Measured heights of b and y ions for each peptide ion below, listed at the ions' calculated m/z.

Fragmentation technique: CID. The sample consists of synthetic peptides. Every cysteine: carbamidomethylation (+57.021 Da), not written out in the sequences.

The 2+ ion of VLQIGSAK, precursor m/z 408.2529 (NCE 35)
- (147.11,13) (y1)
- (181.61,1) (y4++)
- (213.16,314) (b2)
- (218.15,8) (y2)
- (302.18,63) (y6++)
- (305.18,22) (y3)
- (341.22,157) (b3)
- (358.72,49) (y7++)
- (362.20,135) (y4)
- (454.30,47) (b4)
- (475.29,266) (y5)
- (511.32,15) (b5)
- (598.36,3) (b6)
- (603.35,999) (y6)
- (669.39,8) (b7)
- (716.43,75) (y7)

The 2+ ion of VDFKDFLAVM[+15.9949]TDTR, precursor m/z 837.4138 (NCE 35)
- (276.17,308) (y2)
- (362.17,31) (b3)
- (391.19,76) (y3)
- (433.23,2) (b7++)
- (490.27,35) (b4)
- (492.24,65) (y4)
- (518.28,4) (b9++)
- (535.27,3) (y9++)
- (592.78,2) (y10++)
- (605.29,136) (b5)
- (639.28,229) (y5)
- (642.32,3) (b11++)
- (656.83,58) (y11++)
- (699.83,6) (b12++)
- (730.37,999) (y12++)
- (738.35,283) (y6)
- (750.36,8) (b13++)
- (752.36,116) (b6)
- (787.88,52) (y13++)
- (809.38,607) (y7)
- (865.45,206) (b7)
- (922.47,255) (y8)
- (936.48,172) (b8)
- (1035.55,158) (b9)
- (1069.53,260) (y9)
- (1182.59,42) (b10)
- (1184.56,514) (y10)
- (1283.63,15) (b11)
- (1312.66,17) (y11)
- (1398.66,261) (b12)
- (1459.72,2) (y12)
- (1499.71,11) (b13)

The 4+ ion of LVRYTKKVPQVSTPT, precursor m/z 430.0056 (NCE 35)
- (185.13,51) (b3++)
- (213.16,27) (b2)
- (217.12,60) (y2)
- (297.19,7) (b7+++)
- (317.19,13) (b5++)
- (330.21,19) (b8+++)
- (369.26,49) (b3)
- (381.24,84) (b6++)
- (395.90,106) (y11+++)
- (405.25,361) (b10+++)
- (438.27,104) (b11+++)
- (445.28,35) (b7++)
- (450.25,27) (y12+++)
- (467.29,57) (b12+++)
- (478.77,8) (y9++)
- (500.97,999) (b13+++)
- (504.27,12) (y5)
- (532.32,47) (b4)
- (533.32,156) (b14+++)
- (535.31,28) (y14+++)
- (543.35,52) (b9++)
- (593.35,9) (y11++)
- (607.37,157) (b10++)
- (632.33,14) (y6)
- (633.37,24) (b5)
- (656.91,86) (b11++)
- (674.88,9) (y12++)
- (700.42,32) (b12++)
- (729.38,1) (y7)
- (750.95,7) (b13++)
- (761.47,15) (b6)
- (889.56,3) (b7)
- (988.63,4) (b8)
- (1213.74,1) (b10)

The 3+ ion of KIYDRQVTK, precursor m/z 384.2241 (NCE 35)
- (147.11,129) (y1)
- (174.12,4) (y3++)
- (238.15,8) (y4++)
- (242.19,24) (b2)
- (248.16,54) (y2)
- (316.20,181) (y5++)
- (347.23,29) (y3)
- (373.71,245) (y6++)
- (402.72,77) (b6++)
- (405.25,10) (b3)
- (452.26,63) (b7++)
- (455.24,858) (y7++)
- (475.29,64) (y4)
- (502.78,311) (b8++)
- (511.79,999) (y8++)
- (520.28,41) (b4)
- (631.39,11) (y5)
- (676.38,11) (b5)
- (746.42,8) (y6)
- (804.44,4) (b6)
- (909.48,2) (y7)

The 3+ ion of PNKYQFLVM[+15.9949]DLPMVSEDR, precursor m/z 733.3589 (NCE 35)
- (212.10,9) (b2)
- (252.13,14) (b4++)
- (290.15,37) (y2)
- (303.15,14) (y5++)
- (316.16,22) (b5++)
- (340.20,62) (b3)
- (368.67,2) (y6++)
- (389.70,23) (b6++)
- (417.19,154) (y7++)
- (419.19,28) (y3)
- (446.24,49) (b7++)
- (473.74,76) (y8++)
- (503.26,60) (b4)
- (506.22,142) (y4)
- (531.25,60) (y9++)
- (569.29,77) (b9++)
- (605.29,219) (y5)
- (626.81,263) (b10++)
- (631.32,100) (b5)
- (654.30,60) (y11++)
- (683.35,351) (b11++)
- (736.33,11) (y6)
- (778.39,92) (b6)
- (784.38,129) (y13++)
- (797.39,74) (b13++)
- (833.38,999) (y7)
- (846.93,43) (b14++)
- (848.41,76) (y14++)
- (890.44,49) (b15++)
- (891.47,148) (b7)
- (929.94,69) (y15++)
- (946.47,112) (y8)
- (990.54,128) (b8)
- (993.99,274) (y16++)
- (1012.48,87) (b17++)
- (1051.01,43) (y17++)
- (1061.49,88) (y9)
- (1137.58,29) (b9)
- (1208.53,74) (y10)
- (1252.60,81) (b10)
- (1307.60,22) (y11)
- (1365.69,89) (b11)
- (1420.68,2) (y12)
- (1695.81,2) (y14)